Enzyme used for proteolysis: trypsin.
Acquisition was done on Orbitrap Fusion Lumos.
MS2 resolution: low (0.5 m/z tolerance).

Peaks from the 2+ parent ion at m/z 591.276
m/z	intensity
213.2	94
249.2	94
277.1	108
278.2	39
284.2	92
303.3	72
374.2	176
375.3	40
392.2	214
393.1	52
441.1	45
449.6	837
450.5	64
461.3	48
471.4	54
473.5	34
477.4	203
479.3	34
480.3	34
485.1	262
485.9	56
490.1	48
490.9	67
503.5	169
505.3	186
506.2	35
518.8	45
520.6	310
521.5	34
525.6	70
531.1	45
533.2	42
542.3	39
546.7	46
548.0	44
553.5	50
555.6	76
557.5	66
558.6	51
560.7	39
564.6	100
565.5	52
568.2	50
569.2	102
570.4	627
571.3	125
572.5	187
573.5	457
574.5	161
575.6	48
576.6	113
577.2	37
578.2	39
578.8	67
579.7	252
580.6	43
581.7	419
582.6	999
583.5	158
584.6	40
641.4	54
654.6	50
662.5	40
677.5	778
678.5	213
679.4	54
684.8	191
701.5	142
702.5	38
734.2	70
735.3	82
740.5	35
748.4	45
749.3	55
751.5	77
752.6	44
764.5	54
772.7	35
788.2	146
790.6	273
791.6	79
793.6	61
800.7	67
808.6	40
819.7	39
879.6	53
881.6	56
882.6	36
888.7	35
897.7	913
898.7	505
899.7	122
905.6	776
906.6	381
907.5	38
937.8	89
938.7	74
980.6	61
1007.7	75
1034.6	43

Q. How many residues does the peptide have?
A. 10 residues long.

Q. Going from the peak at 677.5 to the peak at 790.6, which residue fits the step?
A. The peaks are 113.1 apart, matching leucine or isoleucine (L/I) with residue mass 113.1.

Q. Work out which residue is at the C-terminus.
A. Arginine, R.

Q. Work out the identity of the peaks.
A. y2 = 303.3 | y4 = 503.5 | y6 = 677.5 | y7 = 790.6 | y8 = 905.6 | y9 = 1034.6 | b2 = 277.1 | b3 = 392.2 | b4 = 505.3 | b7 = 808.6 | b8 = 879.6 | b9 = 1007.7 | y5-18 = 572.5 | a2 = 249.2 | a4 = 477.4 | y3 or b3-18 = 374.2 | p-18^2+ = 582.6 | b3 13C = 393.1 | b4 13C = 506.2 | y6 13C = 678.5 | y7 13C = 791.6 | y8 13C = 906.6

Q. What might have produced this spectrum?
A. FEDLSSEAQR
Confidence in the match: secure

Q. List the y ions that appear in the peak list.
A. y2, y4, y6, y7, y8 and y9.

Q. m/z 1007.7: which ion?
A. The ion at m/z 1007.7 is b9, corresponding to the first 9 residues (FEDLSSEAQ), charge 1+.